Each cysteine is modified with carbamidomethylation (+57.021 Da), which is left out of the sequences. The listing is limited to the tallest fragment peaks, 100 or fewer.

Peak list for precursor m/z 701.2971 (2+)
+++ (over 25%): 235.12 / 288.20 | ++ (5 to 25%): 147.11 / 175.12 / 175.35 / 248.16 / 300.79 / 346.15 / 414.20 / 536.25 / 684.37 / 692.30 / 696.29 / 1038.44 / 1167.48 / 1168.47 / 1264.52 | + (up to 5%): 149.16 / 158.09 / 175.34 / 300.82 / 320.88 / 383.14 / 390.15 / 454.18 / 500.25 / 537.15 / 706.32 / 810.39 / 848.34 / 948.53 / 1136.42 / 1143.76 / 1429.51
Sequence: HPES[Formyl]NLCCQTK, good, 85%; alternatively anything else, speculative, 15%
Formula: C55H88N18O21S2 | Precursor error: -1.2 ppm | Matched intensity: 39% | Bonds covered: 7 of 10 | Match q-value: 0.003 | Order not shown by the fragments: S4-L6, C8-Q9
What each peak is: y1 = 147.11, b2 = 235.12, y2 = 248.16, b3-H2O = 346.15, internal-CQT = 390.15, y4 = 536.25, prec-H2O++ = 692.30, y5 = 696.29, b6 = 706.32, b7-H2O = 848.34, y8 = 1038.44, b9-H2O = 1136.42, y9 = 1167.48, y10 = 1264.52

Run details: The sample material stems from Rattus norvegicus. Experimental condition: strain: Sprague-Dawley; material: liver; treatment: disulfiram; dose: 100 mg/kg body weight; medium: standard diet; time: 12 weeks. Enzymatic digestion was performed using trypsin. The instrument in this experiment was Q Exactive; ions were fragmented by HCD.